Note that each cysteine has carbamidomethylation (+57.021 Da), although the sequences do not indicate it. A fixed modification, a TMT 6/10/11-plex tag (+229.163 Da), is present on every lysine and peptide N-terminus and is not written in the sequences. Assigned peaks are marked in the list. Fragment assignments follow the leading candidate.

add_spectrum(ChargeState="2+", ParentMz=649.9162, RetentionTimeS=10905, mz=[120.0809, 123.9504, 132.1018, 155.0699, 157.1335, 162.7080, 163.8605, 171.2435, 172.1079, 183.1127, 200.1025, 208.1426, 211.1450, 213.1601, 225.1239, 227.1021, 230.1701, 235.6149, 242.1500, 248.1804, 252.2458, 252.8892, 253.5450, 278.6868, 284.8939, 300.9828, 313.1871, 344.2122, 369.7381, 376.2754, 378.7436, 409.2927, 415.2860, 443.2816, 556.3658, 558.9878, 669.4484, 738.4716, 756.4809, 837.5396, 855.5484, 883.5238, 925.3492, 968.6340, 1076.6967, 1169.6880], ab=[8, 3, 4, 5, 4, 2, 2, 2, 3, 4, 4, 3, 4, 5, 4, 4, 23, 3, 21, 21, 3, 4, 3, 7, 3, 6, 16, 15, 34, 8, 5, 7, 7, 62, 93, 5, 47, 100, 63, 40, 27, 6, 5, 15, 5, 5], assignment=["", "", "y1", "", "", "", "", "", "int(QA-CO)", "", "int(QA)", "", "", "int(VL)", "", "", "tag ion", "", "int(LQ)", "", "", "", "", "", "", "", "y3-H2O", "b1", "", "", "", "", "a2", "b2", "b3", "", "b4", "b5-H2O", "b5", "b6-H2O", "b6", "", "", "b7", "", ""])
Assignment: NVLISVLQAI
Confidence: firm, 99%
Not ruled out: n/a
Mods: only the fixed ones; Elemental formula: C57[13C]4H108N13[15N]O16; Theoretical neutral mass: 1297.8172 Da; Intensity explained: 76%; Cleavages seen: 8 of 9; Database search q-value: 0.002; From protein: Cytoplasmic FMR1-interacting protein 2 (CYFIP2, Q96F07); Taxon: Homo sapiens; Precursor neutral mass: 1297.818 Da; Residues the ladder does not order: Q8-A9

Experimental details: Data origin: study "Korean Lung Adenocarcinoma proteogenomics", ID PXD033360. Organism: Homo sapiens. Conditions of this sample: material: lung tissue; clinical group: never-smoker lung adenocarcinoma without EGFR or ALK alteration; extract: tryptic peptides, high-pH reversed-phase fraction, global proteome; fraction: 7. For digestion, trypsin was used. Instrument: Q Exactive, HCD.